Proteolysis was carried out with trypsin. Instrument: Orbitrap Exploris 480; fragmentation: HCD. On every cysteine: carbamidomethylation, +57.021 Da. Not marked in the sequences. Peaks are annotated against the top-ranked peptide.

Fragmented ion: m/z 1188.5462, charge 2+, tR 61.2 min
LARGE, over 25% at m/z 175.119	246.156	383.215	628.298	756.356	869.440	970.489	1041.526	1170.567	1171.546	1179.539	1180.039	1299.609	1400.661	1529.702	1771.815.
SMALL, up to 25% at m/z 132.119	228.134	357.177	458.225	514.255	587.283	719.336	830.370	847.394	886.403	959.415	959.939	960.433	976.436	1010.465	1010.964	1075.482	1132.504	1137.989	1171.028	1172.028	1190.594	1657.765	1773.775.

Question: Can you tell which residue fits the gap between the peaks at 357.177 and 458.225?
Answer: Delta = 101.048; match: threonine (T) (residue mass 101.048).

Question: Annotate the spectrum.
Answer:
* 175.119 = y1
* 246.156 = y2
* 383.215 = y3
* 514.255 = y4
* 628.298 = y5
* 756.356 = y6
* 869.440 = y7
* 970.489 = y8
* 1041.526 = y9
* 1170.567 = y10
* 1299.609 = y11
* 1400.661 = y12
* 1529.702 = y13
* 1657.765 = y14
* 1771.815 = y15
* 886.403 = y15^2
* 959.939 = y16^2
* 1010.465 = y17^2
* 228.134 = b2
* 357.177 = b3
* 458.225 = b4
* 719.336 = b6
* 847.394 = b7
* 976.436 = b8
* 587.283 = b5-18
* 830.370 = b7-17
* 959.415 = b8-17
* 1179.539 = p-18^2
* 1180.039 = p-17^2
* 960.433 = y16^2 iso1
* 1010.964 = y17^2 iso1

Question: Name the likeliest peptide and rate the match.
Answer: LNETFNQETEEATLQNMHAR
Confidence in the match: 99%
Other contenders: -